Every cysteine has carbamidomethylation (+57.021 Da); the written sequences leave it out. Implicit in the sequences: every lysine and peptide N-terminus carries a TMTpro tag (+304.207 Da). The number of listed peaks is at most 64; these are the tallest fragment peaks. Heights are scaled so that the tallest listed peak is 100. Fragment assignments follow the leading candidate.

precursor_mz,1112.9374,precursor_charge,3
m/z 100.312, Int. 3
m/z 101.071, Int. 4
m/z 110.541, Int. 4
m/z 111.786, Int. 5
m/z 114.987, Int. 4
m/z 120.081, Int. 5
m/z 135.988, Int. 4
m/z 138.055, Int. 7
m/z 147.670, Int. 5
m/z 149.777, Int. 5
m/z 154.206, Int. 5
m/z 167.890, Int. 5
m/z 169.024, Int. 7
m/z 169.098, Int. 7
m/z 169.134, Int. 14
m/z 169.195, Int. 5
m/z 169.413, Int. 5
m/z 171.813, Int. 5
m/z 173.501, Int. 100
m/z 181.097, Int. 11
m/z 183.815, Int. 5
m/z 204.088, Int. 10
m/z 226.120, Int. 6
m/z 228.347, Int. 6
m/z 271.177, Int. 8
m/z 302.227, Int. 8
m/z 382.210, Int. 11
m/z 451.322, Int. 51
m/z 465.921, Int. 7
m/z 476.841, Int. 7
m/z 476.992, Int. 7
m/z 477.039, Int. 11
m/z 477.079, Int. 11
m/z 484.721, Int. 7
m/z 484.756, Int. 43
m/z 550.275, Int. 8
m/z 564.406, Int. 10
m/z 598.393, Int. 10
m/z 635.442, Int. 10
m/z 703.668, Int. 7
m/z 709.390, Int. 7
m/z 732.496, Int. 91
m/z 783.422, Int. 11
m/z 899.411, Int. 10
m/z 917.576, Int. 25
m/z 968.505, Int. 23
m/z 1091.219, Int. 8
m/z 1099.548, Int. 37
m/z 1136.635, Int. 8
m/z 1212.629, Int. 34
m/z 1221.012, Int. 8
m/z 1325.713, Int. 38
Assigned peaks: 732.496 = y4 | 451.322 = y1 | 1325.713 = b9 | 1099.548 = b7 | 1212.629 = b8 | 917.576 = y6 | 968.505 = b6 | 783.422 = b4 | 382.210 = PVGQ internal | 635.442 = y3 | 564.406 = y2 | 169.098 = PA internal | 226.120 = QP internal | 120.081 = Imm-F | 101.071 = Imm-Q
Suggested sequence: TEFTQGMILPTVNGESVDPVGQPALK, 90%
Elemental formula: C136[13C]14H244N32[15N]4O46S | Error: -0.9 ppm | Share of listed intensity explained: 48% | Cleavages seen: 10 of 25 | Source protein: Activator of 90 kDa heat shock protein ATPase homolog 1 (Ahsa1, Q8BK64) | Neutral mass: 3335.790 Da

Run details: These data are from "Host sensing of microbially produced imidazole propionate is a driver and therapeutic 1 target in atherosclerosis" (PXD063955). Organism(s): Mus musculus. The digest was prepared with trypsin. The mass spectrometer used was Orbitrap Fusion, with HCD as the fragmentation method.